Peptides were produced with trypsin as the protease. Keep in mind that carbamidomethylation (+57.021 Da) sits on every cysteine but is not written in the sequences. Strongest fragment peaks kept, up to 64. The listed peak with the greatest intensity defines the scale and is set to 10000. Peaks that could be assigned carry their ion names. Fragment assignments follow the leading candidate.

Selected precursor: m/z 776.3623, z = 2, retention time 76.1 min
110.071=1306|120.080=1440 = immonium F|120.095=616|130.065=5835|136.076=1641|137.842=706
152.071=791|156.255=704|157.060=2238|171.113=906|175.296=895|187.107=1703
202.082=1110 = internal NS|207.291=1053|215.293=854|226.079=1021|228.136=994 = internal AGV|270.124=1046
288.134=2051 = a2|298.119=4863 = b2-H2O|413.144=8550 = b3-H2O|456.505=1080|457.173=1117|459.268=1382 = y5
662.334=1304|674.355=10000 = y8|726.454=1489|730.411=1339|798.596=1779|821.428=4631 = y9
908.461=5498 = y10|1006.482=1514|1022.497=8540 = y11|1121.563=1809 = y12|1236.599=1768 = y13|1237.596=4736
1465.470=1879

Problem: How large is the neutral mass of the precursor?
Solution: The m/z less the proton mass (1.00728), all multiplied by 2, is 1550.710 Da.

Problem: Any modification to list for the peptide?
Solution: None.

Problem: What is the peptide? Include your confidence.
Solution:
  EWDVNSFGASGAGVR	0.99

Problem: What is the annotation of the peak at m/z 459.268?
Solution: The ion observed at m/z 459.268 is y5. It represents the last 5 residues (GAGVR), charge 1+.

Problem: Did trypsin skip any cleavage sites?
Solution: No site was missed.

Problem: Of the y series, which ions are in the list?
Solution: y5, y8, y9, y10, y11, y12 and y13.